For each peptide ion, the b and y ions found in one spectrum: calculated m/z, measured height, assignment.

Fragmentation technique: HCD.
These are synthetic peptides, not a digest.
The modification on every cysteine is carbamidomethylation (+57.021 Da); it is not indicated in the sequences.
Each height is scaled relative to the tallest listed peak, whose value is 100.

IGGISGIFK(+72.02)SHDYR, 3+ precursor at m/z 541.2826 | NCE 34
171.113	36	b(2)
175.119	30	y(1)
228.134	40	b(3)
338.182	100	y(2)
341.218	3	b(4)
428.250	6	b(5)
439.212	8	y(6)++
453.209	13	y(3)
485.272	4	b(6)
512.746	26	y(7)++
569.288	9	y(8)++
590.268	13	y(4)
597.799	10	y(9)++
641.315	29	y(10)++
642.833	3	b(12)++
677.300	68	y(5)
697.857	3	y(11)++
726.367	7	y(12)++
754.878	16	y(13)++
877.416	46	y(6)
1024.485	86	y(7)
1137.569	11	y(8)
1194.590	26	y(9)
1281.622	32	y(10)

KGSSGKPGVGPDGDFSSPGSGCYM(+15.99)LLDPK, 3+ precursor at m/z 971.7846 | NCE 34
147.113	16	y(1)
244.166	29	y(2)
359.193	39	y(3)
472.277	68	y(4)
1112.511	23	y(9)
1124.569	21	b(13)
1185.025	53	y(23)++
1256.565	100	y(11)
1353.618	14	y(12)
1858.857	11	b(21)

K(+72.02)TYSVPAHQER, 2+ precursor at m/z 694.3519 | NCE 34
175.119	16	y(1)
302.171	22	b(2)
304.162	2	y(2)
369.188	5	y(6)++
432.220	6	y(3)
465.234	9	b(3)
543.770	2	y(9)++
552.266	4	b(4)
569.279	3	y(4)
640.316	5	y(5)
737.369	100	y(6)
836.437	10	y(7)
923.469	27	y(8)
1086.533	34	y(9)
1187.580	14	y(10)

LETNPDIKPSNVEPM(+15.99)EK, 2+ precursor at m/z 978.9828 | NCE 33
147.113	10	y(1)
243.134	34	b(2)
344.182	10	b(3)
456.245	57	b(8)++
458.225	18	b(4)
520.244	97	y(4)
587.792	9	y(10)++
670.304	12	b(6)
750.374	15	y(13)++
783.388	11	b(7)
862.398	9	y(7)
949.430	9	y(8)
1046.482	100	y(9)
1174.577	17	y(10)
1287.661	15	y(11)
1437.722	19	b(13)
1499.741	29	y(13)